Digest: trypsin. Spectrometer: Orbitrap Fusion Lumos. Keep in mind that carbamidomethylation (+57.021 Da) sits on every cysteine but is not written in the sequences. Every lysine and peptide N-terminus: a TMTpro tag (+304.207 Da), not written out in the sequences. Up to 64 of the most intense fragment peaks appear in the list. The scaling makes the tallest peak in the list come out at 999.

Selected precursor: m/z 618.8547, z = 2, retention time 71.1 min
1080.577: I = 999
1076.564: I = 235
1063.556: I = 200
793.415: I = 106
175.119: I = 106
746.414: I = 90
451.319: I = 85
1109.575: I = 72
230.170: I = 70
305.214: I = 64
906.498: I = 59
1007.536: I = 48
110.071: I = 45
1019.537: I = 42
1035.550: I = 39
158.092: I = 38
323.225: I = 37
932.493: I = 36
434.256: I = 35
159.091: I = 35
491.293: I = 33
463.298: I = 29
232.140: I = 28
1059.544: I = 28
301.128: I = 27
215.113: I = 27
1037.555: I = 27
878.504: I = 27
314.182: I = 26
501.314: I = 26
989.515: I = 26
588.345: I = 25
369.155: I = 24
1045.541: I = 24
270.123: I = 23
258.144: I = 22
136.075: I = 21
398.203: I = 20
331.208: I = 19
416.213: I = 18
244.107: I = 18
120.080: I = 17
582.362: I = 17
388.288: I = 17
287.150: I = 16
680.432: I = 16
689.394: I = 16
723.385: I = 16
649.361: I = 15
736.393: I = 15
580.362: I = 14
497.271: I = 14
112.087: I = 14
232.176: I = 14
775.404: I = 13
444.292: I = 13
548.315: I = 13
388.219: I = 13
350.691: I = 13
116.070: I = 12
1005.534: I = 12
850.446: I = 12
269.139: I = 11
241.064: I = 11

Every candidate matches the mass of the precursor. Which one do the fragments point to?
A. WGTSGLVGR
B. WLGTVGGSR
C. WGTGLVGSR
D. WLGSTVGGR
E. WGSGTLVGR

It is A, WGTSGLVGR. How many b and y ions does each candidate match? 14 for A, 3 for B, 7 for C, 4 for D and 10 for E.

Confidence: 0.99
Interpreted peaks:
m/z 793.42: b5
m/z 175.12: y1
m/z 746.41: y8
m/z 305.21: tag ion
m/z 906.50: b6
m/z 158.09: y1-NH3
m/z 159.09: immonium W
m/z 491.29: b1
m/z 463.30: a1
m/z 232.14: y2
m/z 215.11: y2-NH3
m/z 878.50: a6
m/z 314.18: y3-NH3
m/z 501.31: y5
m/z 588.35: y6
m/z 258.14: SGL internal
m/z 331.21: y3
m/z 689.39: y7
m/z 649.36: b3
m/z 736.39: b4
m/z 112.09: immonium R-NH3
m/z 775.40: b5-H2O
m/z 444.29: y4
m/z 548.32: b2